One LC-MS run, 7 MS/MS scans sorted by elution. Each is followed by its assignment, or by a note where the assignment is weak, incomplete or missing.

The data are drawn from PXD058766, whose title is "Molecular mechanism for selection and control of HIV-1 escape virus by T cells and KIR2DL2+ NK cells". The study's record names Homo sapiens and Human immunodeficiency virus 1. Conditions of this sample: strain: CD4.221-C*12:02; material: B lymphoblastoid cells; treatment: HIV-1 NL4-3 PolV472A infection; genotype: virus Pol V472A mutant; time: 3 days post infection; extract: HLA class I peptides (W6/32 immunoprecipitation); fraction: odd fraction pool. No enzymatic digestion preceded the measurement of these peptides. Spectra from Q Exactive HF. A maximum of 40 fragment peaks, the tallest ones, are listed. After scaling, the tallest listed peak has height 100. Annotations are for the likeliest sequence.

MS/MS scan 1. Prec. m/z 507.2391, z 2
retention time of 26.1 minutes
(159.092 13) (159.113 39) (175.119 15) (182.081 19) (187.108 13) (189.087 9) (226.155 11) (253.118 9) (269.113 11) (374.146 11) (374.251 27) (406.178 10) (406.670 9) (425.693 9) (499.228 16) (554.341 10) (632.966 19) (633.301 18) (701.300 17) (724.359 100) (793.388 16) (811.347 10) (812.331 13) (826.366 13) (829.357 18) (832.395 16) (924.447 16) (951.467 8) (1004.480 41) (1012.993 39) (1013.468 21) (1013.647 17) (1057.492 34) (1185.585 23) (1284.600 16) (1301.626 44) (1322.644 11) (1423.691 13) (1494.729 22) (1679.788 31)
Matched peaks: 182.081 is y1+ | 269.113 is y2+ | 832.395 is b8+ | 1013.468 is precursor+
Interpretation: KAFHSSSSY [0.60]
Precursor neutral mass: 1012.464 Da

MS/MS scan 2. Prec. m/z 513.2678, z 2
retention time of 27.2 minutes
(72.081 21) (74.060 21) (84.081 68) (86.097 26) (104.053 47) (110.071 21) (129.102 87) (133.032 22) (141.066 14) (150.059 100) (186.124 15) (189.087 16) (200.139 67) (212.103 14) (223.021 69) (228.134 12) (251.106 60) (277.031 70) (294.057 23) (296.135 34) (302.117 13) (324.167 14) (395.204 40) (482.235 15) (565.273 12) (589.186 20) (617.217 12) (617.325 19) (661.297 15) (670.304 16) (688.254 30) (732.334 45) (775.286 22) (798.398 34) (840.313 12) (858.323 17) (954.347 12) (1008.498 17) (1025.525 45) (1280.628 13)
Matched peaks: 74.060 is Imm-T | 84.081 is Imm-K-NH3 | 86.097 is Imm-L/I | 200.139 is a2+ | 228.134 is b2+ | 670.304 is y6+ | 798.398 is y7+ | 1025.525 is precursor+
Interpretation: NIKDSTGKY [0.90]
Calculated mass: 1024.5189 Da; Precursor error: +2.1 ppm; Precursor neutral mass: 1024.521 Da; Order taken from the database: N1-I2, D4-Y9

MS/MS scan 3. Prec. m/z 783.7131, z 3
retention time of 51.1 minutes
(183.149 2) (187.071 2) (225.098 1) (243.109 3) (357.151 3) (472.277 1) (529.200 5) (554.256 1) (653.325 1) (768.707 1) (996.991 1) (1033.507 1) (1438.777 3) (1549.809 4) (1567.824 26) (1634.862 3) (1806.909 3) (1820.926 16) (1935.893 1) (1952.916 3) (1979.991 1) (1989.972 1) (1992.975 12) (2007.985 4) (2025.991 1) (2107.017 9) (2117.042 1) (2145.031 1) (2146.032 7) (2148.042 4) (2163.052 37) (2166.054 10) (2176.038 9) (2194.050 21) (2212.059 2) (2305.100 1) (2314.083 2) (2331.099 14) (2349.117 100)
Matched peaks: 187.071 is b2+ | 225.098 is y2-H2O+ | 243.109 is y2+ | 357.151 is y3+ | 529.200 is y5+ | 653.325 is b12-NH3++ | 996.991 is b18++ | 1033.507 is y18++ | 1820.926 is b16+ | 1935.893 is y17-NH3+ | 1952.916 is y17+ | 1992.975 is b18+ | 2107.017 is b19+ | 2145.031 is y19-H2O+ | 2146.032 is y19-NH3+ | 2163.052 is y19+ | 2166.054 is a20+ | 2176.038 is b20-H2O+ | 2194.050 is b20+ | 2349.117 is precursor+
Interpretation: GEPLSYTRFSLARQVDGDNSH [0.90]
Calculated mass: 2348.1145 Da; Precursor error: +1.2 ppm; Precursor neutral mass: 2348.117 Da; Order taken from the database: G1-E2, S5-D16, G17-D18

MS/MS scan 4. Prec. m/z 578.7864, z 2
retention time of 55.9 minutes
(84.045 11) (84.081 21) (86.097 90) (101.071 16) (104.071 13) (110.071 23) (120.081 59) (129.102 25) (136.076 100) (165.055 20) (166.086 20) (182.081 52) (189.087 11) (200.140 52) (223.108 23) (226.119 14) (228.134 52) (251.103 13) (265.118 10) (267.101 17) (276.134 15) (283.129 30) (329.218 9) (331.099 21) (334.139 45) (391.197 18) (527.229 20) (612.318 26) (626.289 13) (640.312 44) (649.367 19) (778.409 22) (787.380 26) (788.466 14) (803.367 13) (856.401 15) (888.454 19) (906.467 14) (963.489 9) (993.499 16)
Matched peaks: 84.045 is Imm-E-H2O | 86.097 is Imm-L/I | 101.071 is Imm-Q | 120.081 is Imm-F | 136.076 is Imm-Y | 166.086 is y1+ | 223.108 is a2+ | 251.103 is b2+ | 649.367 is y5+ | 778.409 is y6+ | 888.454 is y7-H2O+ | 906.467 is y7+ | 993.499 is y8+
Interpretation: YSQEVRDLF [0.99]
Calculated mass: 1155.5560 Da; Precursor error: +1.9 ppm; Precursor neutral mass: 1155.558 Da; Order taken from the database: V5-L8

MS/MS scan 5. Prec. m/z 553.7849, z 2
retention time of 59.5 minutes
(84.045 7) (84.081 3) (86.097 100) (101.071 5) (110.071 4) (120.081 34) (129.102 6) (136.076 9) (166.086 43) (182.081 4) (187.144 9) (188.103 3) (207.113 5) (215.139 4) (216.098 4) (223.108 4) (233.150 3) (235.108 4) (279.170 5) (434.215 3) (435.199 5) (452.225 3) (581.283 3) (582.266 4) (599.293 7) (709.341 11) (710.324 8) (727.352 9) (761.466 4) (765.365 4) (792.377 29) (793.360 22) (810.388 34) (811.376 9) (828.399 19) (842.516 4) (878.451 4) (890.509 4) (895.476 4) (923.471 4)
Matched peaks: 84.045 is Imm-Q-NH3 | 86.097 is Imm-L/I | 101.071 is a1+ | 110.071 is Imm-H | 120.081 is Imm-F | 166.086 is y1+ | 187.144 is internal TI-CO | 188.103 is a2+ | 215.139 is internal TI | 216.098 is b2+ | 279.170 is y2+ | 434.215 is b4-H2O+ | 435.199 is b4-NH3+ | 452.225 is b4+ | 581.283 is b5-H2O+ | 582.266 is b5-NH3+ | 599.293 is b5+ | 709.341 is b6-H2O+ | 710.324 is b6-NH3+ | 727.352 is b6+ | 810.388 is b7-H2O+ | 811.376 is b7-NH3+ | 828.399 is b7+ | 923.471 is b8-H2O+
Interpretation: QSVHFQTIF [0.99]
Calculated mass: 1105.5556 Da; Precursor error: -0.4 ppm; Precursor neutral mass: 1105.555 Da; Order taken from the database: Q1-S2, V3-H4

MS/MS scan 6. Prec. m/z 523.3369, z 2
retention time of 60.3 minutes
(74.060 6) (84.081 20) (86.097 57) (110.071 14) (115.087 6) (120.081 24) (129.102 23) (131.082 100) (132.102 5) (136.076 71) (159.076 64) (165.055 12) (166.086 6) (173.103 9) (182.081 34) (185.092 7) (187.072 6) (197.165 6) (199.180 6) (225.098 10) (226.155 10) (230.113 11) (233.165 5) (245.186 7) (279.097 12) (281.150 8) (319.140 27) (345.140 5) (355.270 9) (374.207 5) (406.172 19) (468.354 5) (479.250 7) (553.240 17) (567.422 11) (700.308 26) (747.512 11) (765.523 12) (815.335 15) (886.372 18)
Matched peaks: 74.060 is Imm-T | 84.081 is Imm-K-NH3 | 86.097 is Imm-L/I | 136.076 is Imm-Y | 182.081 is y1+ | 199.180 is a2+ | 281.150 is y2+ | 355.270 is b3+ | 468.354 is b4+ | 479.250 is y4+ | 567.422 is b5+ | 747.512 is b7-H2O+ | 765.523 is b7+
Interpretation: ILKIVPTVY [0.99]
Calculated mass: 1044.6583 Da; Precursor error: +0.9 ppm; Precursor neutral mass: 1044.659 Da; Order taken from the database: I1-K3, P6-T7
Likely also present: SAADFFSHY (2+), giving 159.076 is b2+ | 230.113 is b3+ | 319.140 is y2+ | 345.140 is b4+ | 406.172 is y3+ | 553.240 is y4+ | 700.308 is y5+ | 815.335 is y6+ | 886.372 is y7+

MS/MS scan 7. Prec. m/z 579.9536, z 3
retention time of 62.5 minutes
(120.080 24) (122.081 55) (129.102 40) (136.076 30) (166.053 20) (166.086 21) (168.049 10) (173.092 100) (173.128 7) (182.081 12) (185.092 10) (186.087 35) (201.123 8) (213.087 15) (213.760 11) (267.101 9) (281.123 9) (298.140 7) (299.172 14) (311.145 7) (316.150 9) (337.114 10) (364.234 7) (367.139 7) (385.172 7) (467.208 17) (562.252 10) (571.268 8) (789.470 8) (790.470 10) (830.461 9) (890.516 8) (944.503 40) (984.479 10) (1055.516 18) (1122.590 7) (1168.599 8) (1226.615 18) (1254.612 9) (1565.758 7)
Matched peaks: 120.080 is Imm-F | 173.092 is y2+ | 186.087 is b2+ | 299.172 is b3+ | 385.172 is y4+ | 571.268 is b10++ | 1226.615 is a11+ | 1254.612 is b11+ | 1565.758 is b14+
Interpretation: ANLADEFKDHLVPDPG [0.90]
Calculated mass: 1736.8370 Da; Precursor error: +1.2 ppm; Precursor neutral mass: 1736.839 Da; Order taken from the database: A1-N2, A4-H10, P13-D14, P15-G16